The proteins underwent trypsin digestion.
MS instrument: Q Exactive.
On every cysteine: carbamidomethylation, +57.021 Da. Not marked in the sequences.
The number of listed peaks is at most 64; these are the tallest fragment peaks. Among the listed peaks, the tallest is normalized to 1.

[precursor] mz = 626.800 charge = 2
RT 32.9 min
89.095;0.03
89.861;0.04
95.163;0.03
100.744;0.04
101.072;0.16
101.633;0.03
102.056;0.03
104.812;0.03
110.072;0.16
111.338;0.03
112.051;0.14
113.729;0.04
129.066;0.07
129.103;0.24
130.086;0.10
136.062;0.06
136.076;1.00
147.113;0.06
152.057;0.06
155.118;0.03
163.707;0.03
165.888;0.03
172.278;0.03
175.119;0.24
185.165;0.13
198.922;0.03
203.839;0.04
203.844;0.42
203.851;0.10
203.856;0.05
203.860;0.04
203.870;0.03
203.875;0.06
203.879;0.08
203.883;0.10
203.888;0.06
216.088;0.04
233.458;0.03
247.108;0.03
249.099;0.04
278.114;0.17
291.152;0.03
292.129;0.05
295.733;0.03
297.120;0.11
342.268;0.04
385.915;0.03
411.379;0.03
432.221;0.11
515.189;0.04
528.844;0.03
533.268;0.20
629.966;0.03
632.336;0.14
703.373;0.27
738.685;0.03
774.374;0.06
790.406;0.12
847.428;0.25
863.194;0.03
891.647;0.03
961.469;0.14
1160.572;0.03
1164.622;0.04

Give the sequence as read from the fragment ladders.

For precursor m/z 626.800 and charge 2+: neutral mass 1251.585 Da.

y series from the C-terminal end, starting value H2O + H+ (19.018):
y1 175.119: +156.101 = R
y ion 432.221: +257.102 = a gap consistent with A + W, or C(+57.02) + P, or E + Q
y ion 533.268: +101.047 = T
y ion 632.336: +99.068 = V
y ion 703.373: +71.037 = A
y ion 790.406: +87.033 = S
y ion 847.428: +57.022 = G
y ion 961.469: +114.041 = N
MH+ - last y ion: 291.12 = a gap consistent with Q + Y

b-ion ladder, read starting at the N-terminus, from a single proton (1.007):
b ion 129.066: +128.059 = a gap consistent with Q, or A + G
b ion 292.129: +163.063 = Y

Together the steps give [gap 128.059]YNGSAVT[gap 257.102]R, with each open stretch written as its mass.

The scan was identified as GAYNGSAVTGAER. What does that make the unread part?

- GA: calculated 128.059, observed 128.059
- GAE: calculated 257.101, observed 257.102
Its calculated mass is 1251.584 Da, and the precursor gives 1251.585.

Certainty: confident, 99%
Labelled peaks: y(1) 175.12 | y(4) 432.22 | y(5) 533.27 | y(6) 632.34 | y(7) 703.37 | y(8) 790.41 | y(9) 847.43 | y(10) 961.47 | b(2) 129.07 | b(3) 292.13 | a(2) 101.07 | internal YN 278.11 | imm E 102.06 | imm Y 136.08